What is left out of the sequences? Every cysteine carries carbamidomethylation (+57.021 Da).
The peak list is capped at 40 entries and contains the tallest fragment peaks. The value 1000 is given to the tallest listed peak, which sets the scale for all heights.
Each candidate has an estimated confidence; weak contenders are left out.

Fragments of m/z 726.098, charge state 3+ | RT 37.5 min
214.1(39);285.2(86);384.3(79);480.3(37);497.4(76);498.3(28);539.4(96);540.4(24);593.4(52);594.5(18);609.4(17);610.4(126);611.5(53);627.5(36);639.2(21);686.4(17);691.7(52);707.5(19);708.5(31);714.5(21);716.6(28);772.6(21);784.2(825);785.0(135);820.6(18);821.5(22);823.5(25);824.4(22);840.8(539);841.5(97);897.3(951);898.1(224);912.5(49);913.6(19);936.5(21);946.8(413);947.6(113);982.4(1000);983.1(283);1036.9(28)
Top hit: NVAVLLPDGAELVIPASELKK
ID confidence: 90%
Share of listed intensity explained: 76%; Protein's organism: Mycobacterium tuberculosis; Measured neutral mass: 2175.272 Da; Order taken from the database: N1-V2, D8-I14, P15-K21
Fragment annotation: 214.1 is b2, 285.2 is b3, 384.3 is b4, 480.3 is b5-NH3, 497.4 is b5, 498.3 is b5+i, 593.4 is b6-NH3, 594.5 is b6-NH3+i, 610.4 is b6, 611.5 is b6+i, 707.5 is b7, 772.6 is y7, 784.2 is y15^2, 821.5 is b17-H2O^2, 840.8 is y16^2, 897.3 is y17^2, 946.8 is y18^2, 982.4 is y19^2

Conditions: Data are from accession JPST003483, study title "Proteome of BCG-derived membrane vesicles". The sample comes from Mycobacterium tuberculosis variant bovis BCG. The sample: strain: BCG; material: membrane vesicles; extract: SDS-PAGE in-gel tryptic digest. Proteins were cut into peptides with trypsin. Acquisition was done on LTQ Orbitrap Velos Pro. MS2 resolution: low (0.5 m/z tolerance).